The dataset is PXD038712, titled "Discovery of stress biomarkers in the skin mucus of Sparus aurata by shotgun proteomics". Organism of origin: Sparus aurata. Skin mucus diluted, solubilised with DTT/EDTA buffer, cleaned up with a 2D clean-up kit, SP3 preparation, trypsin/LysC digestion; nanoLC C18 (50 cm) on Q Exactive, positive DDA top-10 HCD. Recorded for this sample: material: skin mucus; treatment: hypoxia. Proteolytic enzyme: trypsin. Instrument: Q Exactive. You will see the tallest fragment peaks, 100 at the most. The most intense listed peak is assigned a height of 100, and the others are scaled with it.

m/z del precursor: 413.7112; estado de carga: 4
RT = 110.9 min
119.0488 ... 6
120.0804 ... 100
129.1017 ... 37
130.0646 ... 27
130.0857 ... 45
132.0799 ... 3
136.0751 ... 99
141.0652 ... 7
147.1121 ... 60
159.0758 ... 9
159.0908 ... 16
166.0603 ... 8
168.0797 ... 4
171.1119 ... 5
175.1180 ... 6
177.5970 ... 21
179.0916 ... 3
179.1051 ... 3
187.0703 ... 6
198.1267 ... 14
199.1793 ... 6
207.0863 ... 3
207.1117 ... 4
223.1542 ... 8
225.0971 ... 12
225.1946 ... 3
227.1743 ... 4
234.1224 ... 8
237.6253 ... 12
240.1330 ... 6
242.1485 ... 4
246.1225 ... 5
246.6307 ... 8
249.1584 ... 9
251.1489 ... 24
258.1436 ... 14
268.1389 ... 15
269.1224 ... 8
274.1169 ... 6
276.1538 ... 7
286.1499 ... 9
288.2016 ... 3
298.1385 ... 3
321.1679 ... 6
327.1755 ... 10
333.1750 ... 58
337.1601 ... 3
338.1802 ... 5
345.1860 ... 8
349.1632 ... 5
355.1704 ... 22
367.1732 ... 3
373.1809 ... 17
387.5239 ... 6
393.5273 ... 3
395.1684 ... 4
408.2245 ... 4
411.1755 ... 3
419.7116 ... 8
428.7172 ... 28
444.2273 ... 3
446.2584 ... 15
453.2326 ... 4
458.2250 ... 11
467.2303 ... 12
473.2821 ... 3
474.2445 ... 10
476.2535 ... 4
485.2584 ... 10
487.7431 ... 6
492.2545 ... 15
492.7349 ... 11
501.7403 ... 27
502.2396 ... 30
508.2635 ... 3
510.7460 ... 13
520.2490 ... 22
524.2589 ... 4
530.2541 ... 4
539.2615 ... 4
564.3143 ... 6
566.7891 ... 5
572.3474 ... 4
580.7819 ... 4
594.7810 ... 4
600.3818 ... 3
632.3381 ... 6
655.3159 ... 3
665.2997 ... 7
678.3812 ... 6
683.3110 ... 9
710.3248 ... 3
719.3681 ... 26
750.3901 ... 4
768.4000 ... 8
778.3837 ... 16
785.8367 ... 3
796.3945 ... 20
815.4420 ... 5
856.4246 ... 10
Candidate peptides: {"ERSFYLHSWLGEK": 0.99}
Molecular formula: C77H110N20O21 | Theoretical neutral mass: 1650.8154 Da | Mass error: +0.2 ppm | Share of listed intensity explained: 75% | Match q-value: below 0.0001 | Protein match: Scinderin like a (scinla, A0A671V506) | Protein positions: 52-64
Fragment assignments: F immonium at 120.0804, y1-H2O+ at 129.1017, y1-NH3+ at 130.0857, Y immonium at 136.0751, y1+ at 147.1121, internal GE-CO at 159.0758, W immonium at 159.0908, internal LG at 171.1119, internal GE at 187.0703, internal HS-H2O at 207.0863, internal LH-CO at 223.1542, internal HS at 225.0971, internal SW-CO at 246.1225, internal LH at 251.1489, y2-H2O+ at 258.1436, b2-H2O+ at 268.1389, b2-NH3+ at 269.1224, internal SW at 274.1169, y2+ at 276.1538, b2+ at 286.1499, y3+ at 333.1750, internal LHS at 338.1802, a3+ at 345.1860, b3-H2O+ at 355.1704, b3+ at 373.1809, internal HSW at 411.1755, y7-H2O++ at 419.7116, y7++ at 428.7172, y4+ at 446.2584, b7-H2O++ at 458.2250, b7++ at 467.2303, y8-H2O++ at 476.2535, y8++ at 485.2584, a4+ at 492.2545, b8-H2O++ at 501.7403, b4-H2O+ at 502.2396, y12+++ at 508.2635, b8++ at 510.7460, b4+ at 520.2490, internal LHSW at 524.2589, y9++ at 566.7891, b9-H2O++ at 594.7810, y5+ at 632.3381, a5+ at 655.3159, b5-H2O+ at 665.2997, b5+ at 683.3110, y6+ at 719.3681, a6+ at 768.4000, b6-H2O+ at 778.3837, b6+ at 796.3945, y7+ at 856.4246